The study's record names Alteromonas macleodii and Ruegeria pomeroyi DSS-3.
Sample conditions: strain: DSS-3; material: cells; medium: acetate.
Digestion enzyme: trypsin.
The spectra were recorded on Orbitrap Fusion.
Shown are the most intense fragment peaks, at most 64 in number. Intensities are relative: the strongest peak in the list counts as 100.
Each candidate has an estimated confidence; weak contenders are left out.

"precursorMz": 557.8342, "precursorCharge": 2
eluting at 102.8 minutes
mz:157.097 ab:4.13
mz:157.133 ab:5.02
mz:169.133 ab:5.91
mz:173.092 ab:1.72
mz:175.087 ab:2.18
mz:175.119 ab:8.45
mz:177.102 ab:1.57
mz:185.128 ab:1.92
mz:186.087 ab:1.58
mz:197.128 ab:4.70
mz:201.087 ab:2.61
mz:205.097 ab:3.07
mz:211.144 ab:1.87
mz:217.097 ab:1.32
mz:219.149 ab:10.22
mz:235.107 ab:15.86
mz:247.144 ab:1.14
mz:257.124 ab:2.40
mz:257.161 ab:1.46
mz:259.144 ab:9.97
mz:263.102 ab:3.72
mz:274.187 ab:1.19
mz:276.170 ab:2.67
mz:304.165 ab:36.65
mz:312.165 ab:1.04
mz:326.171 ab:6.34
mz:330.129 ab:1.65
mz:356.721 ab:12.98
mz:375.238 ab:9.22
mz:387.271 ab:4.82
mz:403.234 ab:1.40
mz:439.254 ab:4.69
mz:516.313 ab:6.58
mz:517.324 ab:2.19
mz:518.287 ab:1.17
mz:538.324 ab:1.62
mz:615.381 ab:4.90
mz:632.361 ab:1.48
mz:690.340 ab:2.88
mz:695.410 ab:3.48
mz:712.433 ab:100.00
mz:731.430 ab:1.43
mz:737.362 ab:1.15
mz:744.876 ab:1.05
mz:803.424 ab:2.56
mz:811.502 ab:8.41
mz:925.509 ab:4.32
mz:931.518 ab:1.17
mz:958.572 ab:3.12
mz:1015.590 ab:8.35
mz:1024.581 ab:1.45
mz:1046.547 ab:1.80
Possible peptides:
1. VGFVPVELVR [0.99]
PTMs: none
Formula: C53H87N13O13
Monoisotopic mass: 1113.6546 Da
Explained intensity: 77%
Backbone bonds with an ion: 9 of 9
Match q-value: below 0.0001
From protein: Efflux transporter, RND family, MFP subunit (SPO2331, Q5LR01)
Organism: Ruegeria pomeroyi
Observed mass: 1113.654 Da
Residues the ladder does not order: none
Annotated peaks: 712.433 is y6, 304.165 is b3, 356.721 is y6^2, 219.149 is FV-28 internal, 375.238 is a4, 175.119 is y1, 811.502 is y7, 1015.590 is y9, 516.313 is y4, 326.171 is PVE internal, 169.133 is VP-28 internal, 615.381 is y5, 387.271 is y3, 197.128 is VP internal, 439.254 is PVEL internal, 157.097 is b2, 695.410 is y6-17, 958.572 is y8, 205.097 is GF internal, 276.170 is a3, 538.324 is PVELV internal, 177.102 is GF-28 internal, 257.161 is y2-17, 403.234 is b4, 274.187 is y2, 247.144 is FV internal
Likely co-fragmented peptide: DFAANMVGHVDLSGIK, charge 3, m/z 558.61; its peaks: 263.102 is b2, 632.361 is y6, 731.430 is y7, 925.509 is y9, 1024.581 is y10